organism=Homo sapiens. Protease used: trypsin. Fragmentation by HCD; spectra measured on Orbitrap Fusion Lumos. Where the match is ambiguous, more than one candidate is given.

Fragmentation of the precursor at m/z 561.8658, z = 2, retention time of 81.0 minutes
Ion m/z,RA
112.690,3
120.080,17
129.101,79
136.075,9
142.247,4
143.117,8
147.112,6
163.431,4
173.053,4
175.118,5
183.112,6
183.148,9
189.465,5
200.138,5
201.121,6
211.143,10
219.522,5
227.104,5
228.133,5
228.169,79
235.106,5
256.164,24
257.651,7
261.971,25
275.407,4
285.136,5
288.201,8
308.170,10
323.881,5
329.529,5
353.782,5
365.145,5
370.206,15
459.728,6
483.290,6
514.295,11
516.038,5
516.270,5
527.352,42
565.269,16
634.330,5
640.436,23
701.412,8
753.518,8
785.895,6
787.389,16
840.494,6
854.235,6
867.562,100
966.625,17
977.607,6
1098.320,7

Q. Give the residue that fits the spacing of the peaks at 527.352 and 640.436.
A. The gap amounts to 113.084; the matching residue is leucine or isoleucine (L/I) at residue mass 113.084.

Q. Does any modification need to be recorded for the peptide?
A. Yes, it carries carbamidomethylation on the N-terminus.

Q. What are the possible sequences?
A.
  (cam)-VVNIIPVIAK: high, 85%

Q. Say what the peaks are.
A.
y1	147.11
y5	527.35
y6	640.44
y7	753.52
y8	867.56
y9	966.63
b2	256.16
b3	370.21
b4	483.29
y2-H2O	200.14
y2-NH3	201.12
a1	129.10
a2	228.17
IP-CO internal	183.15
IP internal	211.14
NI internal	228.13

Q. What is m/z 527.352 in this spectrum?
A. m/z 527.352 is identified as y5, representing the last 5 residues (PVIAK), charge 1+.

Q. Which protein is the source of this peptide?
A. Neuronal-specific septin-3 (SEPTIN3, Q9UH03), residues 199 to 208.